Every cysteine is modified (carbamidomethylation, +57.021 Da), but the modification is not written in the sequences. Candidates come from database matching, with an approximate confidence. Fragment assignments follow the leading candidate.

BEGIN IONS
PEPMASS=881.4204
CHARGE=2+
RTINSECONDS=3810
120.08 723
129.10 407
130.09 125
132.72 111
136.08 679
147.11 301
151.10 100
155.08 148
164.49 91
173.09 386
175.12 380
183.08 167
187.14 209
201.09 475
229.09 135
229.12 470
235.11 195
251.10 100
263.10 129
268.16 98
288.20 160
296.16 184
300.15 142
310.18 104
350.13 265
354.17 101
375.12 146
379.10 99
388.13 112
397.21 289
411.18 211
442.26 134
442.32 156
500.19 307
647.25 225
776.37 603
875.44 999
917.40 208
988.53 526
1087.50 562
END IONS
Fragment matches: immonium F (120.08) | y1-H2O (129.10) | y1-NH3 (130.09) | immonium Y (136.08) | y1 (147.11) | a2 (173.09) | b2-H2O (183.08) | b2 (201.09) | NN internal (229.09) | ID internal (229.12) | DF-CO internal (235.11) | SY internal (251.10) | DF internal (263.10) | b3-H2O (296.16) | AID internal (300.15) | y2 (310.18) | y3 (397.21) | b4-H2O (411.18) | y7 (917.40) | y9 (1087.50)
Proposed peptide: EAIDFVGLNNYESYK (probable, 90%)
PTMs: none | Molecular formula: C80H116N18O27 | Calculated mass: 1760.8257 Da | Explained intensity: 55% | Source protein: ABC transporter domain-containing protein (HMPREF9195_02140, A0AA87TE39) | Residues whose order the peaks leave open: E1-A2, I3-V6, G7-L8, N9-E12

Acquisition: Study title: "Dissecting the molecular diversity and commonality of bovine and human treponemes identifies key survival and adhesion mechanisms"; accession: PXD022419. Recorded for this sample: material: cell pellet. Proteolytic enzyme: trypsin. Instrument | Q Exactive.